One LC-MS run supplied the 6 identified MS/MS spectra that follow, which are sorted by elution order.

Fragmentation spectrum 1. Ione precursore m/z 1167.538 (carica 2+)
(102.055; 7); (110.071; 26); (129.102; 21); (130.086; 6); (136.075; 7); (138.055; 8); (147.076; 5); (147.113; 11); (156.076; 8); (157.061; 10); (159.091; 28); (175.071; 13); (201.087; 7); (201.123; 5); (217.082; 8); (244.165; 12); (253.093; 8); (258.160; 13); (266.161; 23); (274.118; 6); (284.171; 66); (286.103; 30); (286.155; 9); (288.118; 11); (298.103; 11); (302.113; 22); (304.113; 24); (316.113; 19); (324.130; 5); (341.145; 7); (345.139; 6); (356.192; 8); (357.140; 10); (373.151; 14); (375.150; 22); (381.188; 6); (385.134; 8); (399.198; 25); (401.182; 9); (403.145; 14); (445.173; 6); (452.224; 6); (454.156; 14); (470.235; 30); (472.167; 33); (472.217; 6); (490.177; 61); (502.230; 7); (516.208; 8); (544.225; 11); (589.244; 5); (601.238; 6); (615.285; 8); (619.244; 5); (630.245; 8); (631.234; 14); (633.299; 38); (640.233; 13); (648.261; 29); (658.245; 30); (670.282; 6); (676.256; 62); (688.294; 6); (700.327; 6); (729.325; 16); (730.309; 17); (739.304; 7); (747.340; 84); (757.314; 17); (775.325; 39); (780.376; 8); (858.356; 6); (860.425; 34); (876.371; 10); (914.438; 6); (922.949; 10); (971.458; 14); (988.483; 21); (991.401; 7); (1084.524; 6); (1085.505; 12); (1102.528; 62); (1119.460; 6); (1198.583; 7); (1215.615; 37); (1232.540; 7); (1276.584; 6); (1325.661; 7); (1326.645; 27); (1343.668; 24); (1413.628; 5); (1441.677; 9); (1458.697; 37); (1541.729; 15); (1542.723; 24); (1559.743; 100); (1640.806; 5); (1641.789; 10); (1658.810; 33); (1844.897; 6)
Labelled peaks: 147.11 [y1] | 284.17 [y2] | 399.20 [y3] | 470.24 [y4] | 633.30 [y5] | 747.34 [y6] | 860.43 [y7] | 988.48 [y8] | 1102.53 [y9] | 1215.62 [y10] | 1343.67 [y11] | 1458.70 [y12] | 1559.74 [y13] | 780.38 [y13++] | 1658.81 [y14] | 1844.90 [y15] | 922.95 [y15++] | 175.07 [b2] | 304.11 [b3] | 375.15 [b4] | 490.18 [b5] | 676.26 [b6] | 775.33 [b7] | 876.37 [b8] | 991.40 [b9] | 1119.46 [b10] | 1232.54 [b11] | 129.10 [y1-H2O] | 130.09 [y1-NH3] | 266.16 [y2-H2O] | 381.19 [y3-H2O] | 452.22 [y4-H2O] | 615.29 [y5-H2O] | 729.33 [y6-H2O] | 730.31 [y6-NH3] | 971.46 [y8-NH3] | 1084.52 [y9-H2O] | 1085.51 [y9-NH3] | 1198.58 [y10-NH3] | 1325.66 [y11-H2O] | 1326.65 [y11-NH3] | 1441.68 [y12-NH3] | 1541.73 [y13-H2O] | 1542.72 [y13-NH3] | 1640.81 [y14-H2O] | 1641.79 [y14-NH3] | 914.44 [y15-NH3++] | 157.06 [b2-H2O] | 286.10 [b3-H2O] | 357.14 [b4-H2O] | 472.17 [b5-H2O] | 658.25 [b6-H2O] | 757.31 [b7-H2O] | 858.36 [b8-H2O] | 147.08 [a2] | 648.26 [a6] | 201.09 [int EA] | 201.12 [int VT] | 217.08 [int SE] | 253.09 [int DH] | 258.16 [int WV-CO] | 274.12 [int DW-CO] | 286.16 [int WV] | 288.12 [int SEA] | 298.10 [int EAD-H2O] | 302.11 [int DW] | 316.11 [int EAD] | 324.13 [int ADH] | 345.14 [int TDQ] | 356.19 [int QLN] | 373.15 [int ADW] | 401.18 [int DWV] | 403.15 [int SEAD] | 472.22 [int ADWV] | 502.23 [int DWVT] | 102.06 [E immonium] | 110.07 [H immonium] | 136.08 [Y immonium] | 159.09 [W immonium]
Hits:
1. SSEADWVTDQLNQINYADHK (confident)
Molecular formula: C100H148N28O37
Monoisotopic mass: 2333.0560 Da
Backbone bonds with an ion: 18 of 19

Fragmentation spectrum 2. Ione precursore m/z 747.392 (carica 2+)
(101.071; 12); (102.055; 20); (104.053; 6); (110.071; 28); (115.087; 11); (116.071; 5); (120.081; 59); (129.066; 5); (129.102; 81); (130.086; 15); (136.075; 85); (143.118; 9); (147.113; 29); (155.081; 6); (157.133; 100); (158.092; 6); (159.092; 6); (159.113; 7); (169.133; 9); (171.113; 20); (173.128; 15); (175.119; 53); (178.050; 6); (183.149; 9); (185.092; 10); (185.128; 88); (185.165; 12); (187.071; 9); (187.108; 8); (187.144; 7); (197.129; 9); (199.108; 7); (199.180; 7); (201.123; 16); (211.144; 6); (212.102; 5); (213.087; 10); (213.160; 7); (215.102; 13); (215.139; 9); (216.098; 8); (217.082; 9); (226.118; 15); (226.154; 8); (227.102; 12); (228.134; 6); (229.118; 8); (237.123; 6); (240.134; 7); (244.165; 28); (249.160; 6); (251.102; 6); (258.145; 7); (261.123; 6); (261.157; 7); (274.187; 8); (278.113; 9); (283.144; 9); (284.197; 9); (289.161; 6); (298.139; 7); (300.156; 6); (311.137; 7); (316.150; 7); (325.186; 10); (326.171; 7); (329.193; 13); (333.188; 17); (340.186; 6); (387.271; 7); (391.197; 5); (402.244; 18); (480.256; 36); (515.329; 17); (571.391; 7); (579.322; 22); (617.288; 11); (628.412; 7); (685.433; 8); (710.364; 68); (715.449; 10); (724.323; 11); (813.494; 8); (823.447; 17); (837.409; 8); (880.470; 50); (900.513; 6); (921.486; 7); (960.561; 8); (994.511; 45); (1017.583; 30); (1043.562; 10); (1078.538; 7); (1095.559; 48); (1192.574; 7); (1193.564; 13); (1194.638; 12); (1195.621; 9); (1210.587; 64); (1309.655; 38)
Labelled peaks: 175.12 [y1] | 333.19 [y3] | 480.26 [y4] | 579.32 [y5] | 710.36 [y6] | 823.45 [y7] | 880.47 [y8] | 994.51 [y9] | 1095.56 [y10] | 1210.59 [y11] | 1309.66 [y12] | 185.13 [b2] | 284.20 [b3] | 158.09 [y1-NH3] | 1078.54 [y10-NH3] | 1192.57 [y11-H2O] | 1193.56 [y11-NH3] | 157.13 [a2] | 143.12 [int GI-CO] | 171.11 [int GI] | 185.17 [int IV-CO] | 187.11 [int VD-CO] | 213.16 [int IV] | 215.10 [int VD] | 216.10 [int TN] | 217.08 [int DT] | 298.14 [int VDT-H2O] | 316.15 [int VDT] | 104.05 [M immonium] | 120.08 [F immonium]
Hits:
1. AIVDTNGIMVFGTR (confident)
Molecular formula: C65H108N18O20S
Monoisotopic mass: 1492.7708 Da
Backbone bonds with an ion: 11 of 13

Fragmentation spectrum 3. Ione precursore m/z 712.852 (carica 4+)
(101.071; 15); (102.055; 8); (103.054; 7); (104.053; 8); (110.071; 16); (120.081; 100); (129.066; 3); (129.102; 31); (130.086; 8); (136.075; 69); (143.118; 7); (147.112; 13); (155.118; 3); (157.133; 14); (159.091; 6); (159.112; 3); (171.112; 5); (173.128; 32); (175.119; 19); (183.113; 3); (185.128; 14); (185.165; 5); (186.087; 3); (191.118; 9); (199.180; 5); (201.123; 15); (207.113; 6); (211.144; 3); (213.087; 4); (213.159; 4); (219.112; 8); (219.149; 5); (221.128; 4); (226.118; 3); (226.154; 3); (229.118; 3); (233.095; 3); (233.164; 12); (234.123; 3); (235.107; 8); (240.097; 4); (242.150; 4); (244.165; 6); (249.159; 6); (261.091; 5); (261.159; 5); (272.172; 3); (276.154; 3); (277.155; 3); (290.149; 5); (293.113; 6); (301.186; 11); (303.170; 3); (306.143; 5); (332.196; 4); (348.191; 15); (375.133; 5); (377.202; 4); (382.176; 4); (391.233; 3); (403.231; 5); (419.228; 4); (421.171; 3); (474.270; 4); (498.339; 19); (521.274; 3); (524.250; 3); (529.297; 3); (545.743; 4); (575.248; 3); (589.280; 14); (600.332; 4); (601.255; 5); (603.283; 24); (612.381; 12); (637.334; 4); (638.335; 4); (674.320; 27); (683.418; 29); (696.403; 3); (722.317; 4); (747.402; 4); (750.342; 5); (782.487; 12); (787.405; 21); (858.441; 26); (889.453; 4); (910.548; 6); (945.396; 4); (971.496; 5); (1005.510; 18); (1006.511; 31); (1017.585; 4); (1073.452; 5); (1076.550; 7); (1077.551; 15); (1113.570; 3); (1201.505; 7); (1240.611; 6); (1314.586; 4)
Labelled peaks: 175.12 [y1] | 498.34 [y4] | 612.38 [y5] | 683.42 [y6] | 782.49 [y7] | 910.55 [y8] | 277.16 [b2] | 945.40 [b8] | 1073.45 [b9] | 1201.51 [b10] | 601.26 [b10++] | 1314.59 [b11] | 750.34 [b13++] | 249.16 [a2] | 421.17 [int YEQ] | 101.07 [Q immonium] | 102.06 [E immonium] | 110.07 [H immonium] | 120.08 [F immonium] | 136.08 [Y immonium]
Hits:
1. IYEDHDATQQLQGFYEQVANPLLR (confident)
Molecular formula: C127H190N34O41
Monoisotopic mass: 2847.3828 Da
Backbone bonds with an ion: 12 of 23

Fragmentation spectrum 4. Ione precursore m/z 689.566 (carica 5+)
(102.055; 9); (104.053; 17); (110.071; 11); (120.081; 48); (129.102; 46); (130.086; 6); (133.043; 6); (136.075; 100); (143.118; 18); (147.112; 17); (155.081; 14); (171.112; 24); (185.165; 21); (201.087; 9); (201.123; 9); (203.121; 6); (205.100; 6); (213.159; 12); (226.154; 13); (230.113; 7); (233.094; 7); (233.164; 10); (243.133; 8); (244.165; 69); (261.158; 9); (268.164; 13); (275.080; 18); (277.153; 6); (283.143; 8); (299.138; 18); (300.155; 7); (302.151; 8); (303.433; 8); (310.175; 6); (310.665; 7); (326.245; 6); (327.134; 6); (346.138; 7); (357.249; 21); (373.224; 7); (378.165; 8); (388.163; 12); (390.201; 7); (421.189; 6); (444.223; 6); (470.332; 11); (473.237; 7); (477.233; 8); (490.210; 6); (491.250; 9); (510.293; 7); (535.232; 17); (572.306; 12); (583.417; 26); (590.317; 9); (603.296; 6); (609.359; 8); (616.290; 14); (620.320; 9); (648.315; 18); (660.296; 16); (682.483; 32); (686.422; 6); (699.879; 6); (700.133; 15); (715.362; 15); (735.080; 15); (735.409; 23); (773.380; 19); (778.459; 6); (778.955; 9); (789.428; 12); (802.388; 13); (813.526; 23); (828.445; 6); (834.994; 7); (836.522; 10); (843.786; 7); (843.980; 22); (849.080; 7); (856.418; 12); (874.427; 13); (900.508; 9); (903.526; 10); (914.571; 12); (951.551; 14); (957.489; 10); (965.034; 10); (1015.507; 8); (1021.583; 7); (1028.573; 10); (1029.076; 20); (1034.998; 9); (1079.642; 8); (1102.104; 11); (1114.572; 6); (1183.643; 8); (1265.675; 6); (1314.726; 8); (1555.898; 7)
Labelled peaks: 147.11 [y1] | 310.18 [y2] | 510.29 [y4] | 609.36 [y5] | 836.52 [y7] | 951.55 [y8] | 1079.64 [y9] | 1555.90 [y13] | 778.46 [y13++] | 834.99 [y14++] | 903.53 [y15++] | 1028.57 [y17++] | 1102.10 [y18++] | 735.08 [y18+++] | 1183.64 [y19++] | 789.43 [y19+++] | 843.79 [y20+++] | 261.16 [b2] | 421.19 [b3] | 535.23 [b4] | 648.32 [b5] | 802.39 [b7] | 129.10 [y1-H2O] | 130.09 [y1-NH3] | 233.16 [a2] | 620.32 [a5] | 268.16 [int IPG] | 388.16 [int LC[Carbamidomethyl]N] | 110.07 [H immonium] | 120.08 [F immonium] | 133.04 [C(cam) immonium] | 136.08 [Y immonium] | 735.41 [y18+++ 13C] | 778.96 [y13++ 13C] | 1029.08 [y17++ 13C]
Hits:
1. FLC[Carbamidomethyl]NIPGLYYFSYHITVYLKDVKVSLYK (confident)
Molecular formula: C168H247N35O41S
Monoisotopic mass: 3442.8039 Da
Backbone bonds with an ion: 19 of 27
Likely also present: VAESTQVLELPFKGDDITMVLILPK [z=4] - 171.11 [b2] | 244.17 [y2] | 300.16 [b3] | 357.25 [y3] | 470.33 [y4] | 583.42 [y5] | 616.29 [b6] | 682.48 [y6] | 715.36 [b7] | 813.53 [y7] | 828.45 [b8] | 914.57 [y8] | 957.49 [b9] | 1314.73 [y12]

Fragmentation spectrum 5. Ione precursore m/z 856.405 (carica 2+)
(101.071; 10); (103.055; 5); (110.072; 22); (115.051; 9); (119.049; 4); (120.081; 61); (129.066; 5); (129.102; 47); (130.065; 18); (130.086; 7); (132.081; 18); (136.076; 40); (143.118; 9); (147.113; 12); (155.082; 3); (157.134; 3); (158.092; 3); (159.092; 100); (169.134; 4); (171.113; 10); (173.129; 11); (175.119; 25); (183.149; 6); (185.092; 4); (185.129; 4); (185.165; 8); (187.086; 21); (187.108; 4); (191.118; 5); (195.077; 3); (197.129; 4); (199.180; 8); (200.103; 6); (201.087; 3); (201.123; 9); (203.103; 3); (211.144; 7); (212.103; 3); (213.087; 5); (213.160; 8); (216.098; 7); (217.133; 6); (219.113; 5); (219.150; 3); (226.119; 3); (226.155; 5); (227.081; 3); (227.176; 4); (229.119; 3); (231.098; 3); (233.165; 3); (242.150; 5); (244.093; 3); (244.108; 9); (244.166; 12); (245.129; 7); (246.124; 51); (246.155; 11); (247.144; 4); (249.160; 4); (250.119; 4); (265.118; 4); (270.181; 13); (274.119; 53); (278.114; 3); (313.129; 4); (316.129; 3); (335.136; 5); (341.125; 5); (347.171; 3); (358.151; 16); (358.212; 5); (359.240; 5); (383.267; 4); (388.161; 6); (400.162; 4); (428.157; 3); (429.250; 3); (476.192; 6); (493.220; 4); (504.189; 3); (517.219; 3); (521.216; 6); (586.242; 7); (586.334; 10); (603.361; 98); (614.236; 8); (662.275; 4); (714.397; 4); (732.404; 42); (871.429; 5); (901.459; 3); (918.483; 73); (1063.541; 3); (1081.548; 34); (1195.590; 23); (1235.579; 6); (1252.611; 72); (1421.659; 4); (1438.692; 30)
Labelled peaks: 175.12 [y1] | 246.16 [y2] | 359.24 [y3] | 603.36 [y5] | 732.40 [y6] | 918.48 [y7] | 1081.55 [y8] | 1195.59 [y9] | 1252.61 [y10] | 1438.69 [y11] | 274.12 [b2] | 517.22 [b4] | 158.09 [y1-NH3] | 586.33 [y5-NH3] | 714.40 [y6-H2O] | 901.46 [y7-NH3] | 1063.54 [y8-H2O] | 1235.58 [y10-NH3] | 1421.66 [y11-NH3] | 614.24 [b5-NH3] | 246.12 [a2] | 157.13 [int LA-CO] | 185.13 [int LA] | 217.13 [int PF-CO] | 244.11 [int WG] | 245.13 [int PF] | 250.12 [int NY-CO] | 278.11 [int NY] | 316.13 [int WE] | 335.14 [int GNY] | 358.15 [int WGN] | 358.21 [int PFL] | 429.25 [int PFLA] | 521.22 [int WGNY] | 120.08 [F immonium] | 136.08 [Y immonium] | 159.09 [W immonium]
Hits:
1. SWWGNYWEPFLAR (confident)
Molecular formula: C85H106N20O19
Monoisotopic mass: 1710.7943 Da
Backbone bonds with an ion: 10 of 12

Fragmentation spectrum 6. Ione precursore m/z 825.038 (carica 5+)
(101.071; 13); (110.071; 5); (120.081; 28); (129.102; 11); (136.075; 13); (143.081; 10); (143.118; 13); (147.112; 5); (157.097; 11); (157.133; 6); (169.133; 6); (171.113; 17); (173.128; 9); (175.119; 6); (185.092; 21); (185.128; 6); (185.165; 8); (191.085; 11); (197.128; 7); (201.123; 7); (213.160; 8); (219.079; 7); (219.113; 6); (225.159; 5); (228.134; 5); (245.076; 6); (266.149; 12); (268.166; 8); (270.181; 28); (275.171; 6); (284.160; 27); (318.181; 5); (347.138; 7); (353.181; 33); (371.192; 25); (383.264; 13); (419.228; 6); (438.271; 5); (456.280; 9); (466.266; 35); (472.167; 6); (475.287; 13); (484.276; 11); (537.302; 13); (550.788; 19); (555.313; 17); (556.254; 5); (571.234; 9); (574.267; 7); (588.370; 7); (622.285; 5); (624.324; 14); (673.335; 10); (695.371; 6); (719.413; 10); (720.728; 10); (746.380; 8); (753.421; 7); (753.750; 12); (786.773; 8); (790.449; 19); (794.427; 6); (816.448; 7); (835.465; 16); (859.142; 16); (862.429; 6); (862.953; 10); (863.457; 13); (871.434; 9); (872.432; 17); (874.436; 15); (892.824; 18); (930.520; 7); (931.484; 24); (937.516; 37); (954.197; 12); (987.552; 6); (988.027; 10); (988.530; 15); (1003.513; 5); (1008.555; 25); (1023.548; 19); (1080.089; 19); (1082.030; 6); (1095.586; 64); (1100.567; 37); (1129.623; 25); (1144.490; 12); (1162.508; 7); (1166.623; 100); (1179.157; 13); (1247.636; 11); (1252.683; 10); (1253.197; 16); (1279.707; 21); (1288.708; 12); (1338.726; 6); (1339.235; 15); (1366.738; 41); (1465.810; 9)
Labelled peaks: 175.12 [y1] | 746.38 [y6] | 1003.51 [y8] | 1100.57 [y9] | 550.79 [y9++] | 1247.64 [y10] | 624.32 [y10++] | 794.43 [y14++] | 862.95 [y15++] | 931.48 [y16++] | 988.03 [y17++] | 1023.55 [y18++] | 1080.09 [y19++] | 1129.62 [y20++] | 753.42 [y20+++] | 1179.16 [y21++] | 1252.68 [y22++] | 835.47 [y22+++] | 859.14 [y23+++] | 1338.73 [y24++] | 892.82 [y24+++] | 930.52 [y25+++] | 954.20 [y26+++] | 219.08 [b2] | 347.14 [b3] | 574.27 [b6] | 673.34 [b7] | 1162.51 [b12] | 1279.71 [y23-NH3++] | 556.25 [b6-H2O] | 1144.49 [b12-H2O] | 191.09 [a2] | 228.13 [int GGL] | 270.18 [int GLV] | 318.18 [int AFV] | 353.18 [int EQL-H2O] | 371.19 [int EQL] | 383.26 [int VVIA] | 419.23 [int TAFV] | 101.07 [Q immonium] | 110.07 [H immonium] | 120.08 [F immonium] | 753.75 [y20+++ 13C] | 863.46 [y15++ 13C] | 988.53 [y17++ 13C] | 1339.24 [y24++ 13C]
Hits:
1. SMQGGLVGSDETVALTAFVVIALHHGLAVFPEKNSEQLR (confident)
Molecular formula: C183H294N50O56S
Monoisotopic mass: 4120.1415 Da
Backbone bonds with an ion: 23 of 38

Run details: Cleaved with trypsin. Tandem mass spectra were obtained on Q Exactive HF-X.